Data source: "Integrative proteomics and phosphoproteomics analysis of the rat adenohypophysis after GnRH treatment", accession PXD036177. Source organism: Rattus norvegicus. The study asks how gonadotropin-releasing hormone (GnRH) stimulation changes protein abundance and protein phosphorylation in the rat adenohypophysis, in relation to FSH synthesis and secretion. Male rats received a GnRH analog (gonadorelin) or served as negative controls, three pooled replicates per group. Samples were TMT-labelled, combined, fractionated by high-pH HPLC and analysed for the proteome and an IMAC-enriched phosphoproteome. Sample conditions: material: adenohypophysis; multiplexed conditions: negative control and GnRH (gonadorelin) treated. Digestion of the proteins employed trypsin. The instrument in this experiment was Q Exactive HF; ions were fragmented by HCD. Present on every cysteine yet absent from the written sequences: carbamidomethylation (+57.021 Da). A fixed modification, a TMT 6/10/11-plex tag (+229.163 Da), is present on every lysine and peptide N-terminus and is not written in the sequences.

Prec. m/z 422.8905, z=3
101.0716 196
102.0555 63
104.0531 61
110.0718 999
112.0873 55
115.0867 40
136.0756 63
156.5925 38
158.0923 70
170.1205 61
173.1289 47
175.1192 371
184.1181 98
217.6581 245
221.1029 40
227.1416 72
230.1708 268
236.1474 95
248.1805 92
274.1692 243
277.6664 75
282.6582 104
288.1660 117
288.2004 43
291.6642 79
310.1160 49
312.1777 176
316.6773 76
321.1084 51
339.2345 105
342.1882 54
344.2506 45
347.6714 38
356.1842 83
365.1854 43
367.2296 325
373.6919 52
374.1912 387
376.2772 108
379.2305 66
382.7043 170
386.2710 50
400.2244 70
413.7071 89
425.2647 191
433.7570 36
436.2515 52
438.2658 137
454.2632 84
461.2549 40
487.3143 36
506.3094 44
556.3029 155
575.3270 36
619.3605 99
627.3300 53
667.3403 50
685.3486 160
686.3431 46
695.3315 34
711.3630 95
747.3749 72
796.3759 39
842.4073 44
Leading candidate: HSQEMIHR [near certain]
Chemical formula: C50[13C]4H88N17[15N]O15S
Theoretical neutral mass: 1265.6502 Da
Precursor mass error: -0.4 ppm
Share of listed intensity explained: 56%
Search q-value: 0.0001
Observed mass: 1265.650 Da
Order not shown by the fragments: none
Labelled peaks: 101.0716 is Imm-Q; 102.0555 is Imm-E; 104.0531 is Imm-M; 110.0718 is Imm-H; 112.0873 is Imm-R-NH3; 156.5925 is y2++; 158.0923 is y1-NH3+; 175.1192 is y1+; 184.1181 is b1++; 230.1708 is intact tag; 282.6582 is b3-H2O++; 291.6642 is b3++; 312.1777 is y2+; 339.2345 is a1+; 347.6714 is b4-NH3++; 356.1842 is b4++; 367.2296 is b1+; 425.2647 is y3+; 436.2515 is b2-H2O+; 454.2632 is b2+; 556.3029 is y4+; 667.3403 is y5-H2O+; 685.3486 is y5+; 711.3630 is b4+; 796.3759 is y6-NH3+; 842.4073 is b5+